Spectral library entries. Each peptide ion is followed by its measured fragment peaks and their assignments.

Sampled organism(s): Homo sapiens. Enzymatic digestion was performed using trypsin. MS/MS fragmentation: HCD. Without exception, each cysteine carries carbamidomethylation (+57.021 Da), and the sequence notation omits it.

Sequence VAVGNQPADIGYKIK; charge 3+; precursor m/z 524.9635
	101.072;24% imm Q
	110.072;11%
	120.081;12%
	127.050;8%
	129.103;100% y1-18
	130.087;14% y1-17
	132.077;12%
	136.076;27% imm Y
	141.102;13% int PA-28
	143.118;73% a2
	147.113;22% y1
	155.045;4%
	157.098;7% int VG
	169.097;9% int PA
	171.113;63% b2
	172.072;21% int GN
	173.128;5%
	175.119;8%
	189.098;12%
	201.124;8%
	225.159;9%
	226.082;13%
	242.187;4% a3
	243.109;16% int NQ
	260.198;14% y2
	270.181;4% b3
	271.140;16% int VGN
	283.104;10%
	284.125;33% int PAD
	285.155;4%
	286.139;9% int DIG
	288.168;16%
	292.167;8% int YK
	297.157;4% int QPA
	300.130;13% int GNQ
	334.178;4% int IGY
	349.188;4% int GYK
	369.214;7%
	388.292;12% y3
	395.153;8%
	399.199;4% int VGNQ
	444.257;21%
	453.209;8%
	454.221;7%
	462.270;16% int IGYK
	470.234;4%
	502.792;9% y9^2+
	551.353;7% y4
	552.284;4% b6-17
	557.341;12%
	557.813;4% y10-18^2+
	558.322;4%
	569.303;4% b6
	608.377;28% y5
	617.293;8% int PADIGY
	670.421;9%
	721.467;23% y6
	722.459;8%
	745.389;13%
	836.488;22% y7
	840.457;7%
	858.460;8%
	986.550;4%
	1004.578;64% y9
Confidence: 99%